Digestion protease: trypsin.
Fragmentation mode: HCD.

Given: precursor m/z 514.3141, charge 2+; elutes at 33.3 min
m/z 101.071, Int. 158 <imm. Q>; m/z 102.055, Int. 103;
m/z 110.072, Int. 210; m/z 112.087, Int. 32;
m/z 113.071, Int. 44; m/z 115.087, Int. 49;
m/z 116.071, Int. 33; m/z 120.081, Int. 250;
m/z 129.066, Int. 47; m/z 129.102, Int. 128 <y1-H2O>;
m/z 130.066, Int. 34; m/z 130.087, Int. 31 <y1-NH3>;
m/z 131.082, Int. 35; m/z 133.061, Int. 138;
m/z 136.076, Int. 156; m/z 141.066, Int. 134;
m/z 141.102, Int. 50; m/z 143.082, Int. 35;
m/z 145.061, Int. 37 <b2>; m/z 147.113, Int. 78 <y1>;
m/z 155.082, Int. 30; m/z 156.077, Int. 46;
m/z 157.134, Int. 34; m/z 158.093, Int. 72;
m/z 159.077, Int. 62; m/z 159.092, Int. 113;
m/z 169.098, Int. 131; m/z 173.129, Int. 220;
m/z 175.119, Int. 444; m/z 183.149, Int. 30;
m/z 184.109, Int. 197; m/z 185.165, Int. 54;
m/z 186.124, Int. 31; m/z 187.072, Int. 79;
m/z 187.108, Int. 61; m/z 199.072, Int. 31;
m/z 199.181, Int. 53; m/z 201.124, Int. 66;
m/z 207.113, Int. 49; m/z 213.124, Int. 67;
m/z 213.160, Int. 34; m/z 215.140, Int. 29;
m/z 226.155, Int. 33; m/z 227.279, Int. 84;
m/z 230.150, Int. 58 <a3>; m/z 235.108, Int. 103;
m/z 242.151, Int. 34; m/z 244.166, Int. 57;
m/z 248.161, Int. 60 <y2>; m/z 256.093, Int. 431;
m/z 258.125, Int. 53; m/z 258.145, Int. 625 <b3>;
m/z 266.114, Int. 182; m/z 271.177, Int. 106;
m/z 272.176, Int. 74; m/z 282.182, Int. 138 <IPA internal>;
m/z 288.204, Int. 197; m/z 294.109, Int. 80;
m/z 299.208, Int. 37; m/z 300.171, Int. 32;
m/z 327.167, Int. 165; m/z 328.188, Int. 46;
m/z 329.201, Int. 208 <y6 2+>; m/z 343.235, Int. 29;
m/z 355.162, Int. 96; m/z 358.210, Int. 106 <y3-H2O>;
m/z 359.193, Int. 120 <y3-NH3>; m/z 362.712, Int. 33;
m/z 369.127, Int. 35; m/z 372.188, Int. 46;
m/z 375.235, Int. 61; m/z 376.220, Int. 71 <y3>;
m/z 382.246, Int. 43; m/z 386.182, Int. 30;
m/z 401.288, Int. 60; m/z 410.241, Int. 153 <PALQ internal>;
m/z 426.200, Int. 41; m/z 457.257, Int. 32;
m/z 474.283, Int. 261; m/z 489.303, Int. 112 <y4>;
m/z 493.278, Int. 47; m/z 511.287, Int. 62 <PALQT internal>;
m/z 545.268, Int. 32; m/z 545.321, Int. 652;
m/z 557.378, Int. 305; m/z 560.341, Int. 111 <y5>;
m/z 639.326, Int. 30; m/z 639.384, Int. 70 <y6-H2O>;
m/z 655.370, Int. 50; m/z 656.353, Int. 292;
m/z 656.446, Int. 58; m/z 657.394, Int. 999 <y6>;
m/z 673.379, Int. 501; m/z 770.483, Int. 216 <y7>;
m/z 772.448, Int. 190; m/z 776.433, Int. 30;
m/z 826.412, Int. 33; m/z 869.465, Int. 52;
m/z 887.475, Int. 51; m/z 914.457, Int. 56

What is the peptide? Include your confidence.
1. SGIIPALQTK (very strong)

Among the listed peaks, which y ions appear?
y1, y2, y3, y4, y5, y6 and y7.

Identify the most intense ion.
The peak at m/z 657.394 belongs to y6, i.e. the last 6 residues (PALQTK), charge 1+.

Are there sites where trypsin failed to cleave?
It has none.